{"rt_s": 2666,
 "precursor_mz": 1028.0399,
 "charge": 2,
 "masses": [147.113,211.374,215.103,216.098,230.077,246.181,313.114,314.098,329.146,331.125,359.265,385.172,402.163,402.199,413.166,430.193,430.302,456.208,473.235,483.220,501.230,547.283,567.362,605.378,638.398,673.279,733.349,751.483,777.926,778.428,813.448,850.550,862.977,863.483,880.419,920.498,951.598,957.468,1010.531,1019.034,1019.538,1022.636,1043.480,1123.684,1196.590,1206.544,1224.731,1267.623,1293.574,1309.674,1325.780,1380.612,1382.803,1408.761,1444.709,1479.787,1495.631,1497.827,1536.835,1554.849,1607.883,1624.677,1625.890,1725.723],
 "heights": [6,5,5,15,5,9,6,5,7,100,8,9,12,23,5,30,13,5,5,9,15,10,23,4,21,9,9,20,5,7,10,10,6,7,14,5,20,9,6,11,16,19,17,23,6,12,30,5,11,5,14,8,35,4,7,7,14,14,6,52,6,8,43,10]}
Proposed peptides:
* TNDVAGDGTTTATVLAHAIVK | 99%
PTMs: none
Share of listed intensity explained: 78%
Backbone bonds with an ion: 19 of 20
Order not fixed by the main ion series: T1-N2
What each peak is:
  147.113 y1
  246.181 y2
  359.265 y3
  430.302 y4
  567.362 y5
  638.398 y6
  751.483 y7
  850.550 y8
  951.598 y9
  1022.636 y10
  1123.684 y11
  1224.731 y12
  1325.780 y13
  1382.803 y14
  1497.827 y15
  1554.849 y16
  777.926 y16^2
  1625.890 y17
  813.448 y17^2
  862.977 y18^2
  920.498 y19^2
  216.098 b2
  331.125 b3
  430.193 b4
  501.230 b5
  673.279 b7
  1536.835 y16-18
  1607.883 y17-18
  313.114 b3-18
  314.098 b3-17
  413.166 b4-17
  483.220 b5-18
  402.199 a4
  473.235 a5
  1019.034 prec-18^2
  215.103 int DV
  230.077 int ND
  329.146 int NDV
  778.428 y16^2 M+1
  863.483 y18^2 M+1
  1019.538 prec-18^2 M+1

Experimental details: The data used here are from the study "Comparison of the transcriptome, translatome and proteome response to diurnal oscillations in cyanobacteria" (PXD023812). Origin (species): Synechocystis sp. PCC 6803 substr. GT-I. Sample details: strain: PCC 6803 substrain GT-I; material: cells; medium: BG-11; setting: turbidostat photobioreactor, artificial day-night light regime, 7% CO2. Proteins were cut into peptides with trypsin. Instrument used: Q Exactive HF. Fragmentation used: HCD.